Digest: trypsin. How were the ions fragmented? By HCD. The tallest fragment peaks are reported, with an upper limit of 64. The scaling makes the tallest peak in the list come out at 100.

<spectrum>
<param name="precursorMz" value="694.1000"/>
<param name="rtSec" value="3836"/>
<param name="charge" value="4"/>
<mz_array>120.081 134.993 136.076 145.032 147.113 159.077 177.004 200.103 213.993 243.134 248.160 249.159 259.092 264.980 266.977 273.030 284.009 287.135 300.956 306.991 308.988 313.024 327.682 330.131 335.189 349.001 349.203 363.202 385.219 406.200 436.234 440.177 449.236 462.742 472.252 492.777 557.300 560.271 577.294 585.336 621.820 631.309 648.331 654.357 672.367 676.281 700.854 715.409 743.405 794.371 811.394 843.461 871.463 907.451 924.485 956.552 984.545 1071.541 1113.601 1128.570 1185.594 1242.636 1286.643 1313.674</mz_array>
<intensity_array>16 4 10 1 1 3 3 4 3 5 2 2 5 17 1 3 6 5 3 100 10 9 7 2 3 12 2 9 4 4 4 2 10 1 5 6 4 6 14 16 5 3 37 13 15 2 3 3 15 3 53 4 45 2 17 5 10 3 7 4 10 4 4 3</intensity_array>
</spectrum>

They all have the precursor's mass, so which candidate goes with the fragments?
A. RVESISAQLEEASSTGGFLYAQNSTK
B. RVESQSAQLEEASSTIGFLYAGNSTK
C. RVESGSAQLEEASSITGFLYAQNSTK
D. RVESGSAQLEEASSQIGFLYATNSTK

The peptide is RVESISAQLEEASSTGGFLYAQNSTK (A).

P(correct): 99%
Marked peaks: 120.081 is b2-NH3++; 136.076 is imm Y; 147.113 is y1+; 159.077 is internal SA; 200.103 is internal AQ; 243.134 is internal LE; 248.160 is y2+; 259.092 is internal EE; 287.135 is internal SAQ; 327.682 is b6-H2O++; 330.131 is internal EEA; 335.189 is y3+; 363.202 is b7-H2O++; 385.219 is b3+; 406.200 is y7++; 436.234 is b8++; 449.236 is y4+; 462.742 is y8++; 472.252 is b4+; 492.777 is b9++; 557.300 is b10++; 560.271 is y5-NH3+; 577.294 is y5+; 585.336 is b5+; 621.820 is b11++; 631.309 is y6-NH3+; 648.331 is y6+; 654.357 is b6-H2O+; 672.367 is b6+; 700.854 is b13++; 715.409 is a7+; 743.405 is b7+; 794.371 is y7-NH3+; 811.394 is y7+; 871.463 is b8+; 907.451 is y8-NH3+; 924.485 is y8+; 956.552 is a9+; 984.545 is b9+; 1071.541 is y9+; 1113.601 is b10+; 1128.570 is y10+; 1185.594 is y11+; 1242.636 is b11+; 1286.643 is y12+; 1313.674 is b12+